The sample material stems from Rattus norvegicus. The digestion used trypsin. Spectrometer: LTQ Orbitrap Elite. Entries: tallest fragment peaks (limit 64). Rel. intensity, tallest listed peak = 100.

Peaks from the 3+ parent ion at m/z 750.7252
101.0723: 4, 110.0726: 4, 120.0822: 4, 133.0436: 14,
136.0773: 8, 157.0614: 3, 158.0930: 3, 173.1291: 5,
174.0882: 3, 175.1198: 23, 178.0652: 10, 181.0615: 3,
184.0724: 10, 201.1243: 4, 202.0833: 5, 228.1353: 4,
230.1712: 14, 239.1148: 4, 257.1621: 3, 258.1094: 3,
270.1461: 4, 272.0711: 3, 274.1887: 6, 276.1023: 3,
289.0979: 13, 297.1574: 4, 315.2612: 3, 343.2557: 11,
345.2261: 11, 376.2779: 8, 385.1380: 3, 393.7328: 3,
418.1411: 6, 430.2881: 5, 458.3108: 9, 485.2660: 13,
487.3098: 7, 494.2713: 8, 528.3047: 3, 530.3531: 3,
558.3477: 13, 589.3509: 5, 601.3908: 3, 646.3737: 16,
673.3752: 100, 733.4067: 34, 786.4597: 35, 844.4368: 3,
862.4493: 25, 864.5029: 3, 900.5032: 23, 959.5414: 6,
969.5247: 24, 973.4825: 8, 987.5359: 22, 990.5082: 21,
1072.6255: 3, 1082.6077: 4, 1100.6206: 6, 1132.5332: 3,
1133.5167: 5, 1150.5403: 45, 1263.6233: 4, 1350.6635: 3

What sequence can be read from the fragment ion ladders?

A neutral mass of 2249.154 Da follows from the precursor at m/z 750.7252 with charge 3+.

y ions: C-terminus first, starting mass water plus a proton (19.018):
y1 175.1198: +156.1020 = R
y2 274.1887: +99.0689 = V
y3 345.2261: +71.0374 = A
y4 458.3108: +113.0847 = L/I
y5 589.3509: +131.0401 = M
y6 646.3737: +57.0228 = G
y7 733.4067: +87.0330 = S
y8 862.4493: +129.0426 = E
y9 990.5082: +128.0589 = Q
y10 1150.5403: +160.0321 = C(+57.02)
y11 1263.6233: +113.0830 = L/I
y12 1350.6635: +87.0402 = S
What remains between the final y ion and the whole peptide (MH+)? 899.50 = a gap of unknown composition

b series, read from the N-terminus, starting from a proton (1.007):
b1 343.2557: +342.2484 = L/I with the terminal +229.16
b2 430.2881: +87.0324 = S
b3 487.3098: +57.0217 = G
b4 558.3477: +71.0379 = A
b5 673.3752: +115.0275 = D
b6 786.4597: +113.0845 = L/I
b7 900.5032: +114.0435 = N
b8 987.5359: +87.0327 = S
b9 1100.6206: +113.0847 = L/I

The assignment is (+229.16)-ISGADINSIC(+57.02)QESGMLAVR, and calculation gives its mass as 2249.135 Da. The mass differences alone cannot distinguish L from I.

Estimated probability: 99%
Labelled peaks:
101.0723	immonium Q
133.0436	immonium C(cam)
158.0930	y(1)-NH3
173.1291	internal SI-CO
174.0882	internal NS-CO
175.1198	y(1)
184.0724	internal NS-H2O
201.1243	internal SI
202.0833	internal NS
228.1353	internal IN
230.1712	whole tag
257.1621	y(2)-NH3
258.1094	internal QE
274.1887	y(2)
276.1023	internal SGM
289.0979	internal C(+57.02)Q
315.2612	a(1)
343.2557	b(1)
345.2261	y(3)
418.1411	internal C(+57.02)QE
430.2881	b(2)
458.3108	y(4)
487.3098	b(3)
530.3531	a(4)
558.3477	b(4)
589.3509	y(5)
646.3737	y(6)
673.3752	b(5)
733.4067	y(7)
786.4597	b(6)
844.4368	y(8)-H2O
862.4493	y(8)
900.5032	b(7)
959.5414	a(8)
969.5247	b(8)-H2O
973.4825	y(9)-NH3
987.5359	b(8)
990.5082	y(9)
1072.6255	a(9)
1082.6077	b(9)-H2O
1100.6206	b(9)
1132.5332	y(10)-H2O
1133.5167	y(10)-NH3
1150.5403	y(10)
1263.6233	y(11)
1350.6635	y(12)